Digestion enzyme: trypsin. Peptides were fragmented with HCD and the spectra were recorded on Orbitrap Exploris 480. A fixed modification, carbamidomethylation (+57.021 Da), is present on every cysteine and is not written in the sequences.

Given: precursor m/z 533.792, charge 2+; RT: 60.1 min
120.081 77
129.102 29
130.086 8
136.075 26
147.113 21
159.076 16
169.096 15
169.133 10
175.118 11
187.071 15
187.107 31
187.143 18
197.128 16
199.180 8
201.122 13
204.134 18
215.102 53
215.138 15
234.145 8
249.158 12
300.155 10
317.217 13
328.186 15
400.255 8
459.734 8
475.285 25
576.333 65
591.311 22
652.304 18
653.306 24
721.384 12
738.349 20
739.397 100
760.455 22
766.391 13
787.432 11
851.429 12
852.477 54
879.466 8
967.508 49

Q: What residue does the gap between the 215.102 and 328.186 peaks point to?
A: The difference is 113.084, which corresponds to leucine or isoleucine (L/I), residue mass 113.084.

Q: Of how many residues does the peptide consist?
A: Residue count: 10.

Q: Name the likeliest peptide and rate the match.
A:
- VDIYTGTLGK - almost certain

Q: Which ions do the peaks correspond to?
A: 739.397 = y7; 576.333 = y6; 852.477 = y8; 215.102 = b2; 967.508 = y9; 187.107 = a2; 129.102 = y1-18; 136.075 = immonium Y; 475.285 = y5; 147.113 = y1; 187.143 = internal TL-28; 204.134 = y2; 197.128 = internal TL-18; 159.076 = internal TG; 328.186 = b3; 215.138 = internal TL; 317.217 = y3; 721.384 = y7-18; 400.255 = y4-18; 130.086 = y1-17